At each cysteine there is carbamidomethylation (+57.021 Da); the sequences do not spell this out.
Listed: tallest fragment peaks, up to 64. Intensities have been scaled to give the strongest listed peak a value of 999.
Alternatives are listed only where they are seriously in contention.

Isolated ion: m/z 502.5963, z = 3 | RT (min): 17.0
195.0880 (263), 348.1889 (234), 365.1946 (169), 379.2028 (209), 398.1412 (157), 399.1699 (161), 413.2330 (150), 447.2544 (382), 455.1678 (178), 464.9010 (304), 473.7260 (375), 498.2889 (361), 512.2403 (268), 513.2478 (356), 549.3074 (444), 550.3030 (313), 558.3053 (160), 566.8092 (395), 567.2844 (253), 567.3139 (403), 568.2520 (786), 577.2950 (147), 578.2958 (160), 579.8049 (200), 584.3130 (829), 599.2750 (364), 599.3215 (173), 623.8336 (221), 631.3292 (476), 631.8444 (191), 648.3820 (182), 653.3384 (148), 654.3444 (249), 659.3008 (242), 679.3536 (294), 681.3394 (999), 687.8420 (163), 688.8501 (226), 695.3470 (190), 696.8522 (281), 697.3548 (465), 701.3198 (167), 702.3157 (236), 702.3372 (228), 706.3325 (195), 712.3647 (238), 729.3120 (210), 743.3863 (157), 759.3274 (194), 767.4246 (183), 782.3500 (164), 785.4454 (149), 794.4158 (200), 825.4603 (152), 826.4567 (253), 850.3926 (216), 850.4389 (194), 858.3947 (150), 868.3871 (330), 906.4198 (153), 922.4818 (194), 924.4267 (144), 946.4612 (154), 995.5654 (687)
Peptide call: LMEHGIIQHVSNK
ID confidence: firm
Explained intensity: 51%; Cleavages seen: 10 of 12; Protein match: DEP domain-containing mTOR-interacting protein (DEPTOR, Q8TB45); Species: Homo sapiens; Residues whose order the peaks leave open: S11-K13
Peak annotations:
195.0880 → internal-HG
348.1889 → y3
365.1946 → internal-QHV
413.2330 → y7^2+
447.2544 → y4
455.1678 → internal-MEHG
498.2889 → y9^2+
558.3053 → y10-NH3^2+
566.8092 → y10^2+
567.2844 → y5-NH3
567.3139 → y10^2+ iso1
568.2520 → b5
579.8049 → b10^2+
584.3130 → y5
631.3292 → y11^2+
653.3384 → a6
681.3394 → b6
687.8420 → y12-H2O^2+
695.3470 → y6-NH3
696.8522 → y12^2+
697.3548 → y12^2+ iso1
712.3647 → y6
794.4158 → b7
825.4603 → y7
922.4818 → b8
995.5654 → y9

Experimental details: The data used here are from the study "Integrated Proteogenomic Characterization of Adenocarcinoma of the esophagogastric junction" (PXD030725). The biological source of the sample is Homo sapiens. Conditions of this sample: material: esophagogastric junction tissue. Cleavage enzyme: trypsin. The peptides were measured on autoflex.